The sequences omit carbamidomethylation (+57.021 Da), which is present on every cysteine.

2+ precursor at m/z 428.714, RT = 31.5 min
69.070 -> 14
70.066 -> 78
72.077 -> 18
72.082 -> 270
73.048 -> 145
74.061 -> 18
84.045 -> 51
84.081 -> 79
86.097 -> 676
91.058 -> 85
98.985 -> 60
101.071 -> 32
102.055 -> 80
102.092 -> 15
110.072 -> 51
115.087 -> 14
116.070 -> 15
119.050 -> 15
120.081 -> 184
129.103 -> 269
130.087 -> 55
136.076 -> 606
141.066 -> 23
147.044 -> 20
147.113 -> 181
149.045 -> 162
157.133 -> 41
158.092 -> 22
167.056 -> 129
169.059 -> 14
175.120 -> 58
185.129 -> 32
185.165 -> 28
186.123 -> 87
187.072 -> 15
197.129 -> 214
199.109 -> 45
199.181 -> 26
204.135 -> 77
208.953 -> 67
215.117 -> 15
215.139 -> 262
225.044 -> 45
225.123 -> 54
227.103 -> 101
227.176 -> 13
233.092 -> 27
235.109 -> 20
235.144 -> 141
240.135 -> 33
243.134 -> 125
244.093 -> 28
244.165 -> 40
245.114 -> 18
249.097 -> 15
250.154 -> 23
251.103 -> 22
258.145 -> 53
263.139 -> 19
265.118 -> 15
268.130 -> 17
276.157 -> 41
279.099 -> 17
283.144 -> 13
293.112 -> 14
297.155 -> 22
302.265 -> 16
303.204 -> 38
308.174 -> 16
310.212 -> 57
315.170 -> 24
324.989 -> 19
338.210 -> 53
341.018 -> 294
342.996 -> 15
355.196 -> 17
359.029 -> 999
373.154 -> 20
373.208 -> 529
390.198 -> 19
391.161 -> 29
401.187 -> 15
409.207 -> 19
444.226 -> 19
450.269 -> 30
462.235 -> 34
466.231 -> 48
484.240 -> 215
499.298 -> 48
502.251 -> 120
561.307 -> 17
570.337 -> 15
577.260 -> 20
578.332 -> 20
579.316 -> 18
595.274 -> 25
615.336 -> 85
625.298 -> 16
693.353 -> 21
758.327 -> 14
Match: YDQFVGK (prob. 99%)
Modified residues: none | Molecular formula: C40H57N9O12 | Share of listed intensity explained: 25% | Bond coverage: 6 of 6 | Source protein: Uncharacterized protein (Esi_0010_0114, D8LC15) | Protein positions: 170-176 | Species: Ectocarpus siliculosus | Residues the ladder does not order: none
Peak identities: 147.113 (y1+ +K), 204.135 (y2+ +G), 303.204 (y3+ +V), 450.269 (y4+ +F), 578.332 (y5+ +Q), 693.353 (y6+ +D), 279.099 (b2+ +YD), 129.103 (y1-H2O+), 130.087 (y1-NH3+), 186.123 (y2-H2O+), 561.307 (y5-NH3+), 251.103 (a2+), 72.082 (imm(V)), 84.045 (imm(Q-NH3)), 84.081 (imm(K-NH3)), 101.071 (imm(Q)), 120.081 (imm(F)), 136.076 (imm(Y))

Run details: Species of origin: Ectocarpus siliculosus. Proteolysis: trypsin. Setup: Q Exactive HF-X, HCD.